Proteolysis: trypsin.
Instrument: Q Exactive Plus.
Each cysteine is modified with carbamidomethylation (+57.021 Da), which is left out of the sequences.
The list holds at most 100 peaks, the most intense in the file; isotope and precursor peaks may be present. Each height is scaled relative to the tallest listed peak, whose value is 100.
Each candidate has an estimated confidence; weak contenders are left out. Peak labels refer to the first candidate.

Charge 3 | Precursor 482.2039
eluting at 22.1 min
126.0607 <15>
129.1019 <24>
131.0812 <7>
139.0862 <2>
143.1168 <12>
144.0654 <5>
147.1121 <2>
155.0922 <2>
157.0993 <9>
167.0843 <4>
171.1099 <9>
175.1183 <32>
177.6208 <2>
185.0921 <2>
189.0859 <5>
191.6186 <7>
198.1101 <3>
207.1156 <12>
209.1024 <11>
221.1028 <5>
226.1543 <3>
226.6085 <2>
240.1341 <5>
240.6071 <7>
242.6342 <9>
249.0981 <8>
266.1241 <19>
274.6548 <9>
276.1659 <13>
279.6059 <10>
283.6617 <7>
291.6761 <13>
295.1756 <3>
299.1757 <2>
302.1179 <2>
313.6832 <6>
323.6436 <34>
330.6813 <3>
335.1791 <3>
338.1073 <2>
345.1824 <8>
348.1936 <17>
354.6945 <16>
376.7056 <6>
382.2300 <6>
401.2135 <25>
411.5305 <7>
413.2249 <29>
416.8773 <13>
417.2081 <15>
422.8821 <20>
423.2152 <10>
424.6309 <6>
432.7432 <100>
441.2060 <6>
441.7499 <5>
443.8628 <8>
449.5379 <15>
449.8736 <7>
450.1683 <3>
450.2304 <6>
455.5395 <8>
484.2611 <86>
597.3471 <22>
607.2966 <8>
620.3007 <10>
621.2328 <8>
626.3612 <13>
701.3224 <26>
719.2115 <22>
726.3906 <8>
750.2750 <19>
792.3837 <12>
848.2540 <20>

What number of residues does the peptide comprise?
Residues: 12.

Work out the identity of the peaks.
y1 175.12 | y3-18(2+) 198.11 | y3(2+) 207.12 | y4(2+) 242.63 | b2-17 249.10 | b2 266.12 | y2 276.17 | y5(2+) 299.18 | y6-18(2+) 354.69 | y3 413.22 | b7(2+) 424.63 | b4-98 450.17 | y4 484.26 | y5 597.35 | b6-98 621.23 | b6 719.21 | y6 726.39 | b7-98 750.28 | b7 848.25

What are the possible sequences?
HQS[Phospho]DGNEIAHTR (99%)

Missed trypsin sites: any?
There are none.

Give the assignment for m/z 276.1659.
At m/z 276.1659: y2, corresponding to the last 2 residues (TR), charge 1+.

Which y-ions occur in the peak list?
y1, y2, y3, y4, y5 and y6.

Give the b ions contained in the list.
b2, b6 and b7.